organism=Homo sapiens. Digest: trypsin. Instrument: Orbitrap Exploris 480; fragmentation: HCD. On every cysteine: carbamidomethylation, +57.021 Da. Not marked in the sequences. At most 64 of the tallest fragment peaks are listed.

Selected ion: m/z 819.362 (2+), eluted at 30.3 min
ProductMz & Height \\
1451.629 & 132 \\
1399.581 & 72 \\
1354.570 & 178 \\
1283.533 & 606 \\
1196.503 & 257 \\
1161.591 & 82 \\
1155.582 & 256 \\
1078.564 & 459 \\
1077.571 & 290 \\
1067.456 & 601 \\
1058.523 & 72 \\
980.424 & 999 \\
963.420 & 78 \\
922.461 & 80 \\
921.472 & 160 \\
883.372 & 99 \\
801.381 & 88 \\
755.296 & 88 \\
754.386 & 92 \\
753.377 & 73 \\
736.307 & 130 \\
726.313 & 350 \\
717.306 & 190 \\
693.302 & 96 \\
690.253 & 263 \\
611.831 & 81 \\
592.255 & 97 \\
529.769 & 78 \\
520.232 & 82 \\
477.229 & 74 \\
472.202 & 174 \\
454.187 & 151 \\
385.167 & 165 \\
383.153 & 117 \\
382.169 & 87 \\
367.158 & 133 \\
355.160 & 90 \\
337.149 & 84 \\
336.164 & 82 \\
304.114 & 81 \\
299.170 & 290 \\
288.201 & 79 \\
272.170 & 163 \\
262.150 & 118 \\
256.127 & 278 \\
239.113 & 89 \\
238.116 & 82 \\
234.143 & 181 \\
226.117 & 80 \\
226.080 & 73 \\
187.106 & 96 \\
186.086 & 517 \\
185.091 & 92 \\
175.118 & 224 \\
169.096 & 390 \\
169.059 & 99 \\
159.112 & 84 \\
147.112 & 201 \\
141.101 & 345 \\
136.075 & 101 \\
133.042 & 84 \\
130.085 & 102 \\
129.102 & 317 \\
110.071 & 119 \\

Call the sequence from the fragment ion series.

Precursor: m/z 819.362; charge: 2+; neutral mass: 1636.709 Da.

Beginning at water plus a proton (19.018), read the y ions from the C-terminus:
y1 175.118: +156.100 = R
y2 262.150: +87.032 = S
y4 520.232: +258.082 = maybe E + E
y6 736.307: +216.075 = perhaps D + T, or E + S (order unknown)
y7 883.372: +147.065 = F
y8 980.424: +97.052 = P
y9 1067.456: +87.032 = S
y10 1196.503: +129.047 = E
y11 1283.533: +87.030 = S
y12 1354.570: +71.037 = A
y13 1451.629: +97.059 = P
Intact peptide (MH+) less the final y ion: 186.09 = perhaps W, or S + V (order unknown)

Sequence with mass gaps: <gap 186.09>PASESPF<gap 216.075><gap 258.082>SR.

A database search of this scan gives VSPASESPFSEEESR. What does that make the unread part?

VS accounts for the 186.09 gap (calc. 186.100).
SE accounts for the 216.075 gap (calc. 216.075).
EE accounts for the 258.082 gap (calc. 258.085).
Its calculated mass is 1636.722 Da, and the precursor gives 1636.709.

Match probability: 0.99
Assigned peaks:
y1+ 175.118
y2+ 262.150
y4+ 520.232
y6+ 736.307
y7+ 883.372
y8+ 980.424
y9+ 1067.456
y10+ 1196.503
y11+ 1283.533
y12+ 1354.570
y13+ 1451.629
y13++ 726.313
b2+ 187.106
y13-H2O++ 717.306
b2-H2O+ 169.096
a2+ 159.112
internal-SPA-H2O 238.116
internal-SPA 256.127
internal-SES 304.114
internal-PASE 385.167
internal-PASES 472.202